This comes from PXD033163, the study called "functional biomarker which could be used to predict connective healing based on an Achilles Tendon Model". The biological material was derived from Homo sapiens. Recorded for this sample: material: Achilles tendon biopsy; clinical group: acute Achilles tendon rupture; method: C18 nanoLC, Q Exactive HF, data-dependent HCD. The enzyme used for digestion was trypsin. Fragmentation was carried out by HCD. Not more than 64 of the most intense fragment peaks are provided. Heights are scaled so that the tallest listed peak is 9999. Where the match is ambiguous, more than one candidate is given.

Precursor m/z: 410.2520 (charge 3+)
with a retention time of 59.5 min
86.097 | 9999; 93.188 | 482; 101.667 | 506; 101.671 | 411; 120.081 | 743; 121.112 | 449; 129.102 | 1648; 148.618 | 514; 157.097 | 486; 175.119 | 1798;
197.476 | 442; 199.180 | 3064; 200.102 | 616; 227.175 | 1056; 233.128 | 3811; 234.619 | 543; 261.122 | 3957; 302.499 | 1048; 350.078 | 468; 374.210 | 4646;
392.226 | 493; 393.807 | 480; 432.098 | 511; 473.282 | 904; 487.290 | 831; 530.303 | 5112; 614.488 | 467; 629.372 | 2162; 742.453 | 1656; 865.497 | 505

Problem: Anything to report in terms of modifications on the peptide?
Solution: No reportable modification.

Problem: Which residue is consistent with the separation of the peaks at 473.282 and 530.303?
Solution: The peaks are 57.021 apart, matching glycine (G) with residue mass 57.021.

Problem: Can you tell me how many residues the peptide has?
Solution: Residue count: 11.

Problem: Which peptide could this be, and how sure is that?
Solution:
* LLPYIVGVAQR (high, 99%)

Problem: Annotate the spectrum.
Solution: 175.119: y1, 374.210: y3, 473.282: y4, 530.303: y5, 629.372: y6, 742.453: y7, 227.175: b2, 487.290: b4, 199.180: a2, 129.102: VG-CO internal, 157.097: VG internal, 200.102: AQ internal, 233.128: PY-CO internal, 261.122: PY internal, 86.097: immonium L/I

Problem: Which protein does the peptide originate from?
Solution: Collagen alpha-3(VI) chain (COL6A3, P12111), residues 415 to 425.

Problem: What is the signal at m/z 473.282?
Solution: Peak at m/z 473.282, assigned y4: the last 4 residues (VAQR), charge 1+.